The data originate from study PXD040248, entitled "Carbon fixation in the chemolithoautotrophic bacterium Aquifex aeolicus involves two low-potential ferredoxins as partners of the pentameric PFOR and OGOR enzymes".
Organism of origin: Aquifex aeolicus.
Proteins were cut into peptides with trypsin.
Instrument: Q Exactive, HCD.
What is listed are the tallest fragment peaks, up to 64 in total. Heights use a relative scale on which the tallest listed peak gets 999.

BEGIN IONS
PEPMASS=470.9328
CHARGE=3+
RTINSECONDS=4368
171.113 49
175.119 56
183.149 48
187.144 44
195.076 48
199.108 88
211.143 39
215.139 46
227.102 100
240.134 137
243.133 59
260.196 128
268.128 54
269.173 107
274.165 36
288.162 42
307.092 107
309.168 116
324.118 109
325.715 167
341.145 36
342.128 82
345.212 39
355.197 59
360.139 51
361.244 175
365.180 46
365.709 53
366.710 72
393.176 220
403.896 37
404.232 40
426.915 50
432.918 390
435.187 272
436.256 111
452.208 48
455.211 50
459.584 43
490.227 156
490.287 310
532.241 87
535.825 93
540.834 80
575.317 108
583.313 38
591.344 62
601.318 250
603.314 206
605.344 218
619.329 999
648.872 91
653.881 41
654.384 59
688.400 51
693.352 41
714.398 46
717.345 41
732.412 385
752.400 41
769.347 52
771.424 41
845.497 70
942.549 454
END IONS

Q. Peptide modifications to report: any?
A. No, nothing to report.

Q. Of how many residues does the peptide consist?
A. Its length is 12 residues.

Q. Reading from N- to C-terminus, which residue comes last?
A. That is lysine (K).

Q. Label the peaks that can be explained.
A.
y2	260.196
y3	361.244
y4	490.287
y5	619.329
y6	732.412
y6²⁺	366.710
y7	845.497
y8	942.549
y9²⁺	535.825
y11²⁺	648.872
y11³⁺	432.918
b3	341.145
y5-H2O	601.318
y6-H2O	714.398
y10-H2O²⁺	591.344
b2-NH3	195.076
b3-NH3	324.118
b4-NH3	452.208
int(PL-CO)	183.149
int(TL-CO)	187.144
int(PE-CO)	199.108
int(PL)	211.143
int(TL)	215.139
int(PE)	227.102
int(LE)	243.133
int(EET-H2O)	342.128
int(PEK)	355.197
int(EET)	360.139

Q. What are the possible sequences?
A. NPEKPLLEETLK
P(correct): 99%